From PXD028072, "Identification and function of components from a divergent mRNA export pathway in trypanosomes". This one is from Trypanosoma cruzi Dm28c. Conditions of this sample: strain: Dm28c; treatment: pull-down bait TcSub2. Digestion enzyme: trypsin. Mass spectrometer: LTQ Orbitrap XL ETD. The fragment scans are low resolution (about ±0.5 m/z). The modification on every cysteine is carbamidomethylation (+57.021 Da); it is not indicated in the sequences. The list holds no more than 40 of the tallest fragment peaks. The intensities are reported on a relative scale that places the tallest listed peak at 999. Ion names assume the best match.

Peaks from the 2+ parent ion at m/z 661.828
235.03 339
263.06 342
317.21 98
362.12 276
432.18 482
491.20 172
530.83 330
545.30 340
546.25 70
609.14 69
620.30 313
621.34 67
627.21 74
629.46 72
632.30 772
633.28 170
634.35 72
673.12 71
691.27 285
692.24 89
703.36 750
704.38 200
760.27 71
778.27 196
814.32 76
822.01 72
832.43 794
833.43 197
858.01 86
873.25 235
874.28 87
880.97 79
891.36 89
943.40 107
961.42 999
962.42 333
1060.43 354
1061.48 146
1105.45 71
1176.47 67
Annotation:
y3 +VAK	317.21
y4 +D	432.18
y5 +I	545.30
y6 +S	632.30
y7 +A	703.36
y8 +E	832.43
y9 +E	961.42
y10 +V	1060.43
y10 2+	530.83
b2 +DF	263.06
b3 +V	362.12
b4 +E	491.20
b5 +E	620.30
b6 +A	691.27
b7 +S	778.27
b8 +I	891.36
b10 +DV	1105.45
b11 +A	1176.47
y8-H2O	814.32
y9-H2O	943.40
b6-H2O	673.12
b7-H2O	760.27
b8-H2O	873.25
a2	235.03
y5 13C	546.25
b5 13C	621.34
y6 13C	633.28
b6 13C	692.24
y7 13C	704.38
y8 13C	833.43
b8-H2O 13C	874.28
y9 13C	962.42
y10 13C	1061.48
Leading candidate: DFVEEASIDVAK
How sure: high
Theoretical neutral mass: 1321.6402 Da | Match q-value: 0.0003 | Observed mass: 1321.641 Da | Stretches of unproven order: D1-F2